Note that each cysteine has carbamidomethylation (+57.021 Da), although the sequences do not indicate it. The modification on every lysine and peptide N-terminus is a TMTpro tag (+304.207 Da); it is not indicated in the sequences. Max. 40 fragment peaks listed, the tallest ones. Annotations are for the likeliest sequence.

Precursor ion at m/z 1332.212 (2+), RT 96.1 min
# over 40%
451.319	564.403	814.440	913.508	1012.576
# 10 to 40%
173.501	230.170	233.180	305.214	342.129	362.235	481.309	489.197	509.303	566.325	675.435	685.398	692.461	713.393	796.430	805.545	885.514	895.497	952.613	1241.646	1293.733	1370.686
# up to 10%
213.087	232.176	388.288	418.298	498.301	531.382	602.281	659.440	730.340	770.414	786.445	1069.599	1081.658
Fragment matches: internal PD 213.087, intact tag 305.214, internal DEP 342.129, b1 362.235, y1 451.319, a2 481.309, internal PDEF 489.197, b2 509.303, y2 564.403, b3 566.325, internal PDEFL 602.281, y3-NH3 675.435, a4 685.398, y3 692.461, b4 713.393, internal PDEFLQ 730.340, a5 786.445, b5-H2O 796.430, y4 805.545, b5 814.440, a6 885.514, b6-H2O 895.497, b6 913.508, y5 952.613, b7 1012.576, b8 1069.599, y6 1081.658, b10 1241.646, y8 1293.733, b11 1370.686
ID: GFGFTVVGGDEPDEFLQIK
Confidence in the match: confident
Mods: only the fixed ones | Elemental formula: C111[13C]14H189N23[15N]4O36 | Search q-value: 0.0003 | Neutral mass: 2662.409 Da | Order not shown by the fragments: G9-D10, P12-D13

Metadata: Taxon: Rattus norvegicus. Recorded for this sample: material: whole brain. The digesting enzyme was trypsin. The instrument was Orbitrap Fusion, and the fragmentation method was HCD.